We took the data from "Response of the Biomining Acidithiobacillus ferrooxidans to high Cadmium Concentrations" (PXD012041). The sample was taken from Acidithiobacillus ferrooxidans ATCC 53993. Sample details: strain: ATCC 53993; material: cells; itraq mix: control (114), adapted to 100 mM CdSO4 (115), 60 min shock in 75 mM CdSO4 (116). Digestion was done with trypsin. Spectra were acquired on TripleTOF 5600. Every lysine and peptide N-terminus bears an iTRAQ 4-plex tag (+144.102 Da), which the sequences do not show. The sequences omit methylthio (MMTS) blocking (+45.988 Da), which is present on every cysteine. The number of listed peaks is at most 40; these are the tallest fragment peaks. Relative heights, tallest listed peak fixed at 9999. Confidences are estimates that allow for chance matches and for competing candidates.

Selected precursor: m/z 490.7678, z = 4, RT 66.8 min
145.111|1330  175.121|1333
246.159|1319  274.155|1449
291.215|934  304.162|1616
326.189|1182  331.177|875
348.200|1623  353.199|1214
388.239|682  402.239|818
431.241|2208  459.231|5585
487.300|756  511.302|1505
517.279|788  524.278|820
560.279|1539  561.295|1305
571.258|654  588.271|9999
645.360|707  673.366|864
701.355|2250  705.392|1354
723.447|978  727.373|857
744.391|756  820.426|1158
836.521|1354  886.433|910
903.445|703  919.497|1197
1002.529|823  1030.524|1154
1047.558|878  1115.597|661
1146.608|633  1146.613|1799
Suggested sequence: EGQEIIVQVDKEER
Confidence: very high
PTMs: only the fixed ones; Matched intensity: 68%; Backbone bonds with an ion: 12 of 13; Residues the ladder does not order: K11-E12
Marked peaks: 175.12 -> y_1 | 246.16 -> a_1 | 274.16 -> b_1 | 304.16 -> y_2 | 331.18 -> b_2 | 353.20 -> y_4²⁺ | 431.24 -> a_3 | 459.23 -> b_3 | 487.30 -> int. VDK | 524.28 -> y_7²⁺ | 560.28 -> a_4 | 571.26 -> b_4-NH3 | 588.27 -> b_4 | 673.37 -> a_5 | 701.36 -> b_5 | 705.39 -> y_4 | 820.43 -> y_5 | 919.50 -> y_6 | 1030.52 -> y_7-NH3 | 1047.56 -> y_7 | 1146.61 -> y_8